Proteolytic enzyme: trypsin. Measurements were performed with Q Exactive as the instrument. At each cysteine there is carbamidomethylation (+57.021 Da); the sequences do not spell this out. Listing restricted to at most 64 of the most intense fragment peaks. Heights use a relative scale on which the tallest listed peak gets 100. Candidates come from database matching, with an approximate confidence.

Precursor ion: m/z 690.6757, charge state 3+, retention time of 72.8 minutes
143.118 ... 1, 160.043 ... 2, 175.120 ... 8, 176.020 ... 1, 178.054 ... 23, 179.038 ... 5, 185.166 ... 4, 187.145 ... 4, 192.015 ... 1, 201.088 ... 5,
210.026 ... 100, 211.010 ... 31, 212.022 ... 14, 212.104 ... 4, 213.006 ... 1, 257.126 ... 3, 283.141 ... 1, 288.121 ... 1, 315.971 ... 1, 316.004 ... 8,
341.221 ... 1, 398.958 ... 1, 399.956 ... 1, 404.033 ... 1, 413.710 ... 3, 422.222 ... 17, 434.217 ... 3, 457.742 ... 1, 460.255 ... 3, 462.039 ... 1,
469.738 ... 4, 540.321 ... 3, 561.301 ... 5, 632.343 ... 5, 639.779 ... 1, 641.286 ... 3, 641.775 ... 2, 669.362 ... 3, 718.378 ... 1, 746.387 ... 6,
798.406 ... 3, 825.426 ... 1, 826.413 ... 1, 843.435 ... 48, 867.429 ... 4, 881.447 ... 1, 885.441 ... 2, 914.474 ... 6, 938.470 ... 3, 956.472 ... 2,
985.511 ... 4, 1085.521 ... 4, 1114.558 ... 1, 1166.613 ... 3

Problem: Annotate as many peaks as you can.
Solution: 175.12 = y1 +R; 460.26 = y4 +GID; 561.30 = y5 +T; 632.34 = y6 +A; 746.39 = y7 +N; 843.44 = y8 +P; 422.22 = y8++; 914.47 = y9 +A; 457.74 = y9++; 985.51 = y10 +A; 1114.56 = y11 +E; 341.22 = b3 +LVQ; 540.32 = b5 +QA; 669.36 = b6 +E; 798.41 = b7 +E; 885.44 = b8 +S; 956.47 = b9 +A; 1085.52 = b10 +E; 825.43 = y8-H2O; 826.41 = y8-NH3; 413.71 = y8-NH3++; 867.43 = b8-H2O; 938.47 = b9-H2O; 185.17 = a2; 283.14 = int. APN; 288.12 = int. ESA

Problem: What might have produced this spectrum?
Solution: LVQQAEESAEAAPNATGIDR - 99%

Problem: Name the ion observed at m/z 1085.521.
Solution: That's b10 at m/z 1085.521, in other words the first 10 residues (LVQQAEESAE), charge 1+.

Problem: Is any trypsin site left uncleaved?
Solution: No missed sites.

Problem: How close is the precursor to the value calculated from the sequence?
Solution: A theoretical m/z of 690.6748 puts the error at +1.3 ppm.

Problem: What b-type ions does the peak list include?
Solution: b3, b5, b6, b7, b8, b9 and b10.